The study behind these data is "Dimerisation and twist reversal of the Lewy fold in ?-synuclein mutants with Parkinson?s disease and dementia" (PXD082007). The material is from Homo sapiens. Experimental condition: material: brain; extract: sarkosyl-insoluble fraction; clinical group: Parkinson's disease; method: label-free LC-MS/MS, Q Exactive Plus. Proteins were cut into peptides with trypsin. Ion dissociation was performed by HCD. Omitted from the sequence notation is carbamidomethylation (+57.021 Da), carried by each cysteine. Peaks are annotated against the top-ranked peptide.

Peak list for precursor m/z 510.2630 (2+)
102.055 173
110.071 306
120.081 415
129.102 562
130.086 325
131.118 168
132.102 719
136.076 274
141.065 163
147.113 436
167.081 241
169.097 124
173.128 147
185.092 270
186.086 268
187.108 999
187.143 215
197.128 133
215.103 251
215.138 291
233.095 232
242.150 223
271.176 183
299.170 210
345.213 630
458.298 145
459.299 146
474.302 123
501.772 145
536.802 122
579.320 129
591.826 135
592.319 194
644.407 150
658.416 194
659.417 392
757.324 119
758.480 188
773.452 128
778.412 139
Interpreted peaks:
y1 +I	132.10
b3 +GGA	186.09
b4 +L	299.17
b8-H2O	757.32
a4	271.18
Interpretation: GGALQSCTII
Confidence: 0.90
Modified residues: only the fixed ones; Formula: C42H74N12O15S; Precursor error: -0.3 ppm; Explained intensity: 14%; Bond coverage: 3 of 9; Source protein: 2',3'-cyclic-nucleotide 3'-phosphodiesterase (CNP, P09543); Organism: Homo sapiens; Neutral mass: 1018.511 Da; Stretches of unproven order: G1-A3, Q5-I9